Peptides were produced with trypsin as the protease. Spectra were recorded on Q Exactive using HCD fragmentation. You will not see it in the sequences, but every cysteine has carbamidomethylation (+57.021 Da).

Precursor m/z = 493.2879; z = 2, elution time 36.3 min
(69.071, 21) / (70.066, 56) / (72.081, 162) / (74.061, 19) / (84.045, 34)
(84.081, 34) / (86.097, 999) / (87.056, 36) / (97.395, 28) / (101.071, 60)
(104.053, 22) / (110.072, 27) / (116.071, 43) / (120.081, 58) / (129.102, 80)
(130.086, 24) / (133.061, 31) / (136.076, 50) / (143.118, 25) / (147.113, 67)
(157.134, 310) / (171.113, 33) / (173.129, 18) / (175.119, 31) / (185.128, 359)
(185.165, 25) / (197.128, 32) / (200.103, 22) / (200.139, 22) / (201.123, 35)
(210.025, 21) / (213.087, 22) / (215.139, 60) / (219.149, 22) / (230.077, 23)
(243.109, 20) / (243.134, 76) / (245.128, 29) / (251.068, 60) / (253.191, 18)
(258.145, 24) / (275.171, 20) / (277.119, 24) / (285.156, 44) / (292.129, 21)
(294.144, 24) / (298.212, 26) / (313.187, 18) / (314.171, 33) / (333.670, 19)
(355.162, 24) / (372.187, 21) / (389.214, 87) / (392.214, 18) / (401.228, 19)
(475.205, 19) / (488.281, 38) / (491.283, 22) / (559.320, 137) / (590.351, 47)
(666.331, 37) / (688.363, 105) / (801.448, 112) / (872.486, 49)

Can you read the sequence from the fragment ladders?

Neutral precursor mass: 984.561 Da, from m/z 493.2879 at charge 2+.

y ions, from the C-terminus, starting at water plus a proton (19.018):
y1 147.113: +128.095 = K
y2 275.171: +128.058 = Q
y3 389.214: +114.043 = N
y4 488.281: +99.067 = V
y5 559.320: +71.039 = A
y6 688.363: +129.043 = E
y7 801.448: +113.085 = L/I
y8 872.486: +71.038 = A
From: last y ion; to: whole peptide (MH+); difference: 113.08 = L/I

b series (read from the N-terminus; start 1.007, a proton):
b2 185.128: +184.121 = a mass that would fit A + L/I
b3 298.212: +113.084 = L/I

IALEAVNQK, calculated mass 984.560 Da, is the peptide that was matched. The ladders do not distinguish L from I.

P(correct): 0.99
Matched peaks:
- y_1, 147.11
- y_2, 275.17
- y_3, 389.21
- y_4, 488.28
- y_5, 559.32
- y_6, 688.36
- y_7, 801.45
- y_7(2+), 401.23
- y_8, 872.49
- b_2, 185.13
- b_3, 298.21
- y_1-H2O, 129.10
- y_1-NH3, 130.09
- y_2-NH3, 258.15
- y_3-NH3, 372.19
- a_2, 157.13
- int(AV-CO), 143.12
- int(AV), 171.11
- int(LE-CO), 215.14
- int(NQ), 243.11
- int(LE), 243.13
- int(AVN), 285.16
- int(ALE), 314.17
- imm V, 72.08
- imm E-H2O, 84.05
- imm K-NH3, 84.08
- imm L/I, 86.10
- imm N, 87.06
- imm Q, 101.07